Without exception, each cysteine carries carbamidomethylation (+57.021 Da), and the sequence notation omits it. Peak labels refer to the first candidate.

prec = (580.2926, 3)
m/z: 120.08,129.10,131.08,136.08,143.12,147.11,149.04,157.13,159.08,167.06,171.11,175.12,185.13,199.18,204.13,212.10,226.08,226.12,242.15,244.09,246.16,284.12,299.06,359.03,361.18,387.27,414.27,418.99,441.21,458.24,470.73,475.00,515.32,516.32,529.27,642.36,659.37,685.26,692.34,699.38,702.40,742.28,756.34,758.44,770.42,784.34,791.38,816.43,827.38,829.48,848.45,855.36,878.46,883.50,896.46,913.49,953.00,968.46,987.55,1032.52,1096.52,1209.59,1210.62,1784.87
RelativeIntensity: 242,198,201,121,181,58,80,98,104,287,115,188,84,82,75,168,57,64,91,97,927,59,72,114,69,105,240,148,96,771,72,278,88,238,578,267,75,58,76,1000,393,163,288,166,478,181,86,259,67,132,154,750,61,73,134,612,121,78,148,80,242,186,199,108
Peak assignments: 147.11 [y1] | 204.13 [y2] | 414.27 [y4] | 515.32 [y5] | 878.46 [y8] | 1209.59 [y11] | 159.08 [b2] | 129.10 [y1-18] | 131.08 [a2] | 120.08 [imm(F)]
Suggested sequence: SAENKPSFSFETPIGK
Estimated confidence: probable, 90%
Molecular formula: C78H119N19O26 | Error: -0.8 ppm | Cleavages seen: 7 of 15 | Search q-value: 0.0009 | Order not fixed by the main ion series: S1-A2, E3-K5, P6-F8, S9-E11, P13-I14
Probable second peptide in the scan: IDDHM(+15.99)GVALAGLAPDAR (3+), giving 175.12 [y1] | 246.16 [y2] | 361.18 [y3] | 458.24 [y4] | 529.27 [y5] | 642.36 [y6] | 685.26 [b6] | 699.38 [y7] | 770.42 [y8] | 855.36 [b8] | 883.50 [y9] | 968.46 [b9] | 1096.52 [b11]

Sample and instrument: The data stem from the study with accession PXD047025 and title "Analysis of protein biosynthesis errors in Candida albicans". The analysed material came from Candida albicans. Sample details: strain: T0; genotype: wild type; material: cells; medium: YPD; time: exponential phase (OD 1.0-1.5). Peptides were produced with trypsin as the protease. The instrument was Q Exactive.